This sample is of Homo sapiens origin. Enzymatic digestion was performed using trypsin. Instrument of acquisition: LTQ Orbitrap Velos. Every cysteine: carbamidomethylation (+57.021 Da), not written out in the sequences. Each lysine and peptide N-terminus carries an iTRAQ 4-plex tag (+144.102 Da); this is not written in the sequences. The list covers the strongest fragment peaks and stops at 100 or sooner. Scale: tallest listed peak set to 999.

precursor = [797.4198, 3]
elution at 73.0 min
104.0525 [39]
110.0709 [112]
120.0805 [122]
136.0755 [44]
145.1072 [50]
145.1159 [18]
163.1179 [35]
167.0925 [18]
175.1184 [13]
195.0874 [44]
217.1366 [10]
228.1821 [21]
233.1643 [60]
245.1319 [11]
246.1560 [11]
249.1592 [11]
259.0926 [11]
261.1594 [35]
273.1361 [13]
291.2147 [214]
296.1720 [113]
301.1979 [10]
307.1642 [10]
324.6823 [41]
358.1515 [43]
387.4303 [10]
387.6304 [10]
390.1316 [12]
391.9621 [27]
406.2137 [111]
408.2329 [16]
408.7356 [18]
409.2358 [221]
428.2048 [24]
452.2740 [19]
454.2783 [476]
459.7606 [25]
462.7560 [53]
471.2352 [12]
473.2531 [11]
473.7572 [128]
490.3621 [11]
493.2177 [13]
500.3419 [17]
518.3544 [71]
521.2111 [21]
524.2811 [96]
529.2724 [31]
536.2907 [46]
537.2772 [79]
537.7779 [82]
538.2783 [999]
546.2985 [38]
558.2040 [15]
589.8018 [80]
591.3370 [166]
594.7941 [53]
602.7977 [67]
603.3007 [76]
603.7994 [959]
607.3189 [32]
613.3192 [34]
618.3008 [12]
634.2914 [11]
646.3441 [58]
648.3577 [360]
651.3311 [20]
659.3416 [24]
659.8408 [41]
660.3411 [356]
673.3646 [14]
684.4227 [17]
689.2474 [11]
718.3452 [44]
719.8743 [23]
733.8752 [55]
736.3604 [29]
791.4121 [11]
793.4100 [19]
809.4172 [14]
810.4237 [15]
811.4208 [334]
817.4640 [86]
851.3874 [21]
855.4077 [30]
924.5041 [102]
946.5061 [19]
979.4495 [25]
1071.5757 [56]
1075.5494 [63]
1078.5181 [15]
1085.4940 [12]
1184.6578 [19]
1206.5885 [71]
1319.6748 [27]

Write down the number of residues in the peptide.
Length: 16 residues.

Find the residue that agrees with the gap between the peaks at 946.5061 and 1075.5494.
A difference of 129.0433 is observed; it matches glutamate (E), residue mass 129.0426.

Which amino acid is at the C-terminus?
Lysine (K)

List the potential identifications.
TKPSDEEMLFIYGHYK
Confidence: almost certain, 99%

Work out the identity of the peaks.
538.28 -> b7++ | 603.80 -> b8++ | 454.28 -> y2 | 648.36 -> y4 | 660.34 -> b9++ | 811.42 -> y5 | 409.24 -> b5++ | 291.21 -> y1 | 591.34 -> y3 | 473.76 -> b6++ | 120.08 -> Imm-F | 296.17 -> y3++ | 110.07 -> Imm-H | 406.21 -> y5++ | 924.50 -> y6 | 817.46 -> b5 | 1206.59 -> b8 | 518.35 -> b2 | 1075.55 -> b7 | 233.16 -> internal-LF-CO | 1071.58 -> y7 | 733.88 -> b10++ | 594.79 -> b8-H2O++ | 462.76 -> y6++ | 145.11 -> whole tag | 536.29 -> y7++ | 136.08 -> Imm-Y | 195.09 -> internal-GH | 358.15 -> internal-YGH | 324.68 -> y4++ | 104.05 -> Imm-M | 261.16 -> internal-LF | 529.27 -> b7-H2O++ | 1319.67 -> b9 | 521.21 -> internal-YGHY | 651.33 -> b9-H2O++ | 946.51 -> b6 | 1184.66 -> y8 | 167.09 -> internal-GH-CO | 684.42 -> b4-H2O | 500.34 -> b2-H2O | 558.20 -> internal-PSDEE | 390.13 -> internal-EEM | 471.24 -> internal-IYGH | 246.16 -> b1 | 245.13 -> internal-ML | 490.36 -> a2 | 259.09 -> internal-EE | 689.25 -> internal-PSDEEM | 791.41 -> p-H2O+++ | 217.14 -> internal-ML-CO

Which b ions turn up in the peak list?
b1, b2, b5, b6, b7, b8, b9 and b10.

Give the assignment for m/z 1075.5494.
m/z 1075.5494 is due to b7, that is, the first 7 residues (TKPSDEE), charge 1+.

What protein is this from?
Acyl-CoA-binding protein (DBI, P07108), residues 18 to 33.